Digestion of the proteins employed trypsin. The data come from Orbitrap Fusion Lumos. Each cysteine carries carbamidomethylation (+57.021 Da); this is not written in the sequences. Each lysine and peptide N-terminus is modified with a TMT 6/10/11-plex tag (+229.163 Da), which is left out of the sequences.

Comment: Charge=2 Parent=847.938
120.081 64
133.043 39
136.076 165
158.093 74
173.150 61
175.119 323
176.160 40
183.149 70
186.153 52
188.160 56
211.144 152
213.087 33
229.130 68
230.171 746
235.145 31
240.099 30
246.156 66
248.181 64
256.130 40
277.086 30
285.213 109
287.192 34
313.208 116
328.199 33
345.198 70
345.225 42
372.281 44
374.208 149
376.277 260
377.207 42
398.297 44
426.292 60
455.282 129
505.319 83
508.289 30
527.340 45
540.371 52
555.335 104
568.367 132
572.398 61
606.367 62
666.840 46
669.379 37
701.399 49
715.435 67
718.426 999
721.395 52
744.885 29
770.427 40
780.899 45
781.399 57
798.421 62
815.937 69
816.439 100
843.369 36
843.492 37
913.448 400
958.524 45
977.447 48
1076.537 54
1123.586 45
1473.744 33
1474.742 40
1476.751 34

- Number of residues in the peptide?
  The peptide has 13 residues.

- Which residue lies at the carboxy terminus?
  R (arginine).

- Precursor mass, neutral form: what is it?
  In daltons, 1693.861, from (m/z − 1.00728) × 2.

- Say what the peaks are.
  175.12 → y(1) +R
246.16 → y(2) +A
345.23 → y(3) +V
508.29 → y(4) +Y
718.43 → y(6) +PL
1076.54 → y(10)
377.21 → b(1) +M(ox)
977.45 → b(7)
158.09 → y(1)-NH3
229.13 → y(2)-NH3
328.20 → y(3)-NH3
701.40 → y(6)-NH3
426.29 → b(2)-CH4SO
555.34 → b(3)-CH4SO
669.38 → b(5)-CH4SO
798.42 → b(6)-CH4SO
913.45 → b(7)-CH4SO
1123.59 → b(9)-CH4SO
815.94 → parent-CH4SO²⁺
374.21 → internal PLY
136.08 → imm. Y
230.17 → cleaved tag
816.44 → parent-CH4SO²⁺ M+1

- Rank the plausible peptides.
  M(ox)LEGGEDPLYVAR - 99%

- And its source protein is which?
  ATPase WRNIP1 (Wrnip1, Q91XU0), residues 520 to 532.

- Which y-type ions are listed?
  y1, y2, y3, y4, y6 and y10.

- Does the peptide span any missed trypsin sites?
  Zero missed sites.

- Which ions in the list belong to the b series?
  b1 and b7.